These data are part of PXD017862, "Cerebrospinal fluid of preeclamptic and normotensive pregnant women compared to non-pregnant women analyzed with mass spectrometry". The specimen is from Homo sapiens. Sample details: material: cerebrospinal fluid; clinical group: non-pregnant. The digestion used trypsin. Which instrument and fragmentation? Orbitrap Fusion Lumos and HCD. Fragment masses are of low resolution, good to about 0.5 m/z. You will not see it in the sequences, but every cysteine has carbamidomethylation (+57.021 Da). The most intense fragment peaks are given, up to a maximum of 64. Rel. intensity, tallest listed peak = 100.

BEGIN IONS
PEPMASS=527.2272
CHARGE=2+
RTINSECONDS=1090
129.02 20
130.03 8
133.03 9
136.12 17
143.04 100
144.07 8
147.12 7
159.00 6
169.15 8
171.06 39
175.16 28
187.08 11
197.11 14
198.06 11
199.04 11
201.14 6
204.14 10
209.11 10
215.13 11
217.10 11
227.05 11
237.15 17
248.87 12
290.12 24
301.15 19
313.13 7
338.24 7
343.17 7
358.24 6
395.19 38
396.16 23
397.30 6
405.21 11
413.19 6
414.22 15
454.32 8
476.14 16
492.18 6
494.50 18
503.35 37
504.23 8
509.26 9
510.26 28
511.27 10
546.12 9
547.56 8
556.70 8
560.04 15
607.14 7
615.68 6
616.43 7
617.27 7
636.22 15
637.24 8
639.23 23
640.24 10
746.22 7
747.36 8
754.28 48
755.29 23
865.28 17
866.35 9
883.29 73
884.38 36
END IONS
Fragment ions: 175.16 (y1) | 338.24 (y2) | 395.19 (y3) | 510.26 (y4) | 639.23 (y5) | 754.28 (y6) | 883.29 (y7) | 171.06 (b2) | 492.18 (y4-H2O) | 865.28 (y7-H2O) | 143.04 (a2) | 136.12 (imm(Y)) | 511.27 (y4+i) | 640.24 (y5+i) | 755.29 (y6+i) | 866.35 (y7-H2O+i) | 884.38 (y7+i)
Best match: GLQ[Deamidated]DEDGYR, 90%
Elemental formula: C43H64N12O19 | Monoisotopic mass: 1052.4411 Da | Intensity explained: 49% | Residues the ladder does not order: G1-L2